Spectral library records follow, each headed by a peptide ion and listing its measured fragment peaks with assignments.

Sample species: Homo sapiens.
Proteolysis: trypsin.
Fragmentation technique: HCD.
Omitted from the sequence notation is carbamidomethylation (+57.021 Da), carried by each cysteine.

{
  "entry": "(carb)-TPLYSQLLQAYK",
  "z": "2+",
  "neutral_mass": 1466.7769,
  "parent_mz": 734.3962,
  "mz": [1324.723, 1226.666, 1147.659, 1115.586, 1113.595, 1101.600, 1095.590, 1042.569, 1025.550, 996.008, 987.508, 950.526, 943.512, 913.533, 863.495, 846.460, 814.461, 712.893, 702.384, 662.369, 653.368, 646.379, 641.367, 622.354, 619.305, 571.285, 563.894, 563.800, 520.017, 518.261, 517.332, 509.271, 492.246, 381.213, 374.208, 369.176, 355.235, 355.195, 347.230, 341.181, 337.562, 334.112, 314.205, 310.173, 268.708, 268.682, 242.149, 242.113, 231.926, 224.102, 220.760, 211.144, 202.129, 201.123, 183.149, 173.128, 171.113, 169.172, 169.097, 147.112],
  "intensity": [78, 216, 73, 230, 1000, 67, 66, 76, 69, 61, 69, 731, 58, 183, 95, 100, 244, 193, 95, 670, 63, 64, 64, 62, 63, 65, 120, 261, 44, 52, 53, 172, 70, 206, 86, 57, 55, 75, 49, 62, 41, 49, 49, 194, 44, 66, 47, 85, 36, 206, 76, 440, 35, 55, 514, 50, 46, 29, 36, 178],
  "ion": ["", "y10+", "", "", "y9+", "", "y9-H2O+", "", "", "", "", "y8+", "", "", "y7+", "", "", "", "int PLYSQL", "y11++", "y11-H2O++", "", "", "y5+", "", "", "", "", "", "b4+", "", "y4+", "y4-NH3+", "y3+", "int PLY", "", "int QLL", "b3+", "", "", "", "", "", "y2+", "", "", "int QL", "b2+", "", "b2-H2O+", "", "int PL", "", "", "int PL-CO", "", "", "", "", "y1+"]
}
How sure: very high

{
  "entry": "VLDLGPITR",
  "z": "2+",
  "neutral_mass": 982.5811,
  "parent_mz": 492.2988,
  "mz": [894.511, 884.520, 866.517, 771.436, 754.413, 753.424, 656.409, 639.381, 597.321, 543.325, 526.298, 496.273, 486.303, 469.277, 468.280, 389.250, 385.207, 383.191, 328.187, 312.190, 286.140, 276.167, 268.165, 259.140, 243.656, 240.170, 229.118, 213.160, 211.144, 201.124, 185.165, 183.149, 175.119, 155.082, 127.087],
  "intensity": [11, 190, 11, 1000, 27, 20, 500, 20, 12, 500, 75, 12, 210, 49, 17, 10, 10, 16, 236, 10, 31, 30, 18, 43, 36, 13, 63, 179, 13, 57, 574, 24, 80, 21, 11],
  "ion": ["", "y8+", "y8-H2O+", "y7+", "y7-NH3+", "y7-H2O+", "y6+", "y6-NH3+", "", "y5+", "y5-NH3+", "", "y4+", "y4-NH3+", "", "y3+", "", "int DLGP", "b3+", "int PIT", "int DLG", "y2+", "int LGP", "y2-NH3+", "y4++", "", "int LD", "b2+", "int PI", "int LD-CO", "a2+", "int PI-CO", "y1+", "int GP", "int GP-CO"]
}
How sure: high

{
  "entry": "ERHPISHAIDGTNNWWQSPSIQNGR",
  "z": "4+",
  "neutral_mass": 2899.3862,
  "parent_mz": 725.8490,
  "mz": [1172.579, 1157.573, 1156.568, 1065.994, 1041.562, 1022.478, 986.498, 969.470, 968.483, 958.452, 944.444, 928.464, 893.915, 871.416, 864.914, 864.777, 858.438, 857.444, 857.128, 855.895, 851.414, 850.917, 850.466, 843.393, 842.400, 840.426, 811.409, 800.384, 773.396, 772.382, 771.870, 771.410, 763.367, 762.863, 753.402, 720.372, 714.846, 711.346, 709.111, 705.842, 686.377, 674.351, 673.689, 657.822, 650.341, 648.818, 645.300, 633.341, 624.294, 623.964, 587.325, 584.264, 579.299, 578.790, 566.822, 562.267, 561.934, 526.247, 524.212, 523.754, 521.285, 484.748, 478.228, 474.238, 464.737, 457.203, 441.225, 429.722, 429.222, 427.238, 423.725, 423.206, 415.223, 402.177, 397.076, 395.487, 392.085, 386.207, 346.183, 323.054, 315.143, 313.212, 298.116, 262.037, 258.100, 224.125, 216.097, 202.143, 185.092, 184.133, 175.118, 159.091, 143.117, 136.075, 132.080, 130.065, 122.081, 120.081, 110.071, 101.071],
  "intensity": [128, 74, 68, 27, 26, 52, 375, 100, 65, 98, 31, 26, 54, 28, 279, 21, 556, 25, 24, 32, 167, 136, 33, 21, 81, 30, 24, 31, 89, 601, 610, 589, 118, 59, 23, 24, 133, 24, 64, 31, 27, 94, 21, 22, 24, 29, 76, 65, 59, 28, 32, 24, 56, 23, 23, 69, 57, 86, 156, 29, 27, 30, 23, 91, 104, 27, 650, 84, 32, 244, 83, 67, 34, 20, 25, 20, 223, 158, 24, 26, 34, 27, 31, 25, 35, 28, 27, 114, 21, 281, 32, 1000, 22, 25, 90, 253, 25, 23, 75, 30],
  "ion": ["y10+", "b10+ isotope", "b10+", "", "b9+", "y18++", "y9+", "y9-NH3+", "y9-H2O+", "", "", "b8+", "", "", "b15++", "", "y8+", "b7+", "", "b15-H2O++", "", "", "", "", "", "b7-NH3+", "", "", "", "", "b14++", "y7+", "b14-NH3++", "b14-H2O++", "y7-H2O+", "b6+", "b13++", "", "", "b13-H2O++", "", "y6+", "", "b12++", "", "b12-H2O++", "", "b5+", "", "", "y5+", "", "", "b10++", "", "", "", "", "", "", "b9++", "y9-H2O++", "", "y4+", "b8++", "", "", "y8++", "b7++", "", "", "b3+", "", "int WQS", "", "", "", "y7++", "y3+", "", "int WQ", "", "", "", "", "", "int TN", "", "int SP", "", "y1+", "imm W", "", "", "", "", "", "", "imm H", "imm Q"]
}
How sure: very high

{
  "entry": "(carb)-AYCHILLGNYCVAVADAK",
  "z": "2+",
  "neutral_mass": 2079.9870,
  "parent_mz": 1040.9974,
  "mz": [1643.865, 1626.830, 1625.832, 1609.826, 1579.731, 1512.780, 1511.797, 1506.803, 1480.721, 1448.712, 1409.632, 1408.607, 1396.756, 1393.713, 1367.642, 1336.633, 1335.622, 1318.612, 1317.608, 1280.632, 1268.725, 1267.716, 1254.561, 1248.583, 1222.566, 1205.580, 1167.543, 1085.518, 1052.629, 1032.537, 996.483, 994.460, 989.508, 971.476, 927.992, 915.568, 914.456, 897.437, 871.451, 833.420, 801.371, 778.359, 758.364, 745.463, 688.287, 673.388, 671.261, 665.275, 660.292, 645.281, 632.380, 624.796, 617.285, 598.235, 575.203, 574.319, 558.176, 547.208, 532.198, 524.268, 504.202, 503.282, 501.339, 484.312, 484.194, 461.158, 455.261, 438.144, 411.181, 404.214, 395.138, 373.281, 373.190, 357.176, 347.137, 343.162, 342.177, 335.136, 333.177, 325.150, 298.097, 295.140, 278.114, 270.102, 260.197, 260.107, 258.146, 251.150, 228.134, 223.155, 218.150, 211.108, 200.139, 183.113, 155.118, 147.113, 136.076, 133.043, 130.086, 129.102],
  "intensity": [67, 226, 135, 69, 112, 109, 73, 76, 72, 110, 71, 81, 93, 266, 97, 98, 86, 100, 89, 235, 144, 132, 79, 112, 85, 71, 325, 99, 263, 83, 141, 114, 74, 107, 70, 292, 239, 70, 108, 124, 491, 70, 169, 118, 533, 106, 79, 77, 175, 178, 219, 117, 103, 162, 982, 399, 109, 277, 232, 67, 160, 262, 171, 83, 187, 97, 137, 156, 129, 433, 74, 256, 168, 79, 71, 95, 637, 69, 251, 201, 160, 130, 110, 78, 342, 188, 69, 106, 1000, 96, 482, 140, 870, 120, 75, 504, 249, 150, 215, 278],
  "ion": ["y15+", "y15-NH3+", "", "", "", "", "", "y14+", "", "", "", "b11+", "", "y13+", "", "", "", "", "", "y12+", "", "", "", "b10+", "", "", "y11+", "b9+", "", "", "y9+", "", "", "b8+", "", "", "b7+", "", "", "y8+", "b6+", "", "", "", "b5+", "y7+", "", "", "a5+", "", "", "b10++", "", "", "b4+", "y6+", "", "a4+", "", "int CHIL", "", "y5+", "", "", "", "int YCH", "", "b3+", "int CHI", "y4+", "", "", "", "int AVAD", "", "", "", "int GNY", "y3+", "", "int CH", "", "b2+", "int CH-CO", "", "int CV", "", "int HI", "", "int HI-CO", "y2+", "", "y2-H2O+", "", "", "y1+", "imm Y", "imm C(cam)", "y1-NH3+", "y1-H2O+"]
}
How sure: very high

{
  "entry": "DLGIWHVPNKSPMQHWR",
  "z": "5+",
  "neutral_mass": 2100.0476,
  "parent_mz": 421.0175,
  "mz": [1859.462, 1744.245, 941.447, 941.259, 854.410, 757.354, 738.828, 719.424, 697.362, 626.318, 609.282, 588.386, 568.319, 551.777, 498.258, 469.252, 466.255, 448.198, 430.187, 427.712, 427.233, 423.213, 404.280, 403.198, 403.150, 361.199, 357.157, 351.178, 344.173, 332.192, 324.144, 323.172, 307.118, 306.420, 272.123, 262.118, 252.110, 251.069, 248.108, 245.092, 243.145, 241.919, 237.135, 229.118, 226.119, 225.293, 224.118, 212.103, 209.140, 201.124, 201.106, 197.129, 189.825, 183.113, 175.119, 171.139, 171.113, 166.061, 165.077, 164.460, 164.120, 159.092, 157.097, 156.102, 153.103, 147.114],
  "intensity": [51, 49, 170, 50, 453, 212, 48, 154, 74, 265, 56, 68, 71, 40, 244, 71, 47, 134, 40, 62, 60, 282, 247, 278, 201, 218, 36, 35, 56, 74, 396, 47, 81, 32, 38, 91, 40, 184, 47, 51, 37, 29, 176, 56, 70, 31, 51, 149, 164, 1000, 86, 28, 26, 51, 184, 33, 49, 41, 27, 24, 50, 532, 46, 46, 70, 31],
  "ion": ["", "", "y7+", "", "y6+", "y5+", "", "", "", "y4+", "", "", "", "", "y3+", "", "", "", "", "y6++", "int PNKS", "int WHV", "", "", "", "y2+", "int PMQ", "", "y2-NH3+", "", "int WH", "", "", "", "", "", "", "", "", "", "int NK", "", "int HV", "b2+", "", "", "", "int PN", "int HV-CO", "a2+", "", "int VP", "", "", "y1+", "", "int LG", "", "", "", "", "imm W", "", "", "", ""]
}
How sure: very high